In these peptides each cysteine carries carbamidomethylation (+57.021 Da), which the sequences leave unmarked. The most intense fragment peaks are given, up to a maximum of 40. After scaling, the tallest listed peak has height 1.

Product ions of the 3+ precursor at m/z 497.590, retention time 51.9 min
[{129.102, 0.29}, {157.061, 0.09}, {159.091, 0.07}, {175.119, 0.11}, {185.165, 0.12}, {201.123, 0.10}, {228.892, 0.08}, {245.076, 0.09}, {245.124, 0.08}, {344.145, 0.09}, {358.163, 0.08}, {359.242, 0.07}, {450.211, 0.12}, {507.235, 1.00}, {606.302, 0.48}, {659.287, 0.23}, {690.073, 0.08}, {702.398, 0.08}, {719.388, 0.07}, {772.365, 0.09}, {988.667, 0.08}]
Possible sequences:
1) SDIDEVILVGGMSR, probability 0.90
PTMs: none | Molecular formula: C62H107N17O23S | Calculated monoisotopic mass: 1489.7446 Da | Explained intensity: 67% | Cleavages seen: 6 of 13 | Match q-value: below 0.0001 | Protein's organism: Caulobacter vibrioides | Residues the ladder does not order: S1-V6, G11-S13
What each peak is: 175.119 y1 +R; 450.211 y4 +GMS; 507.235 y5 +G; 606.302 y6 +V; 719.388 y7 +L; 659.287 b6; 772.365 b7 +I; 245.124 y2-17; 245.076 int DE; 344.145 int DID

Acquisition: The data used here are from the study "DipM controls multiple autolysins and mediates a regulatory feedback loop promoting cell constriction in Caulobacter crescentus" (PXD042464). Source organism: Caulobacter vibrioides. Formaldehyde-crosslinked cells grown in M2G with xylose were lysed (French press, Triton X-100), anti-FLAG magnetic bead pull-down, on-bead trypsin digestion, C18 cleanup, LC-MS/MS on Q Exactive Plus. Protein digestion was performed with trypsin. The mass spectrometer used was Q Exactive Plus, with HCD as the fragmentation method.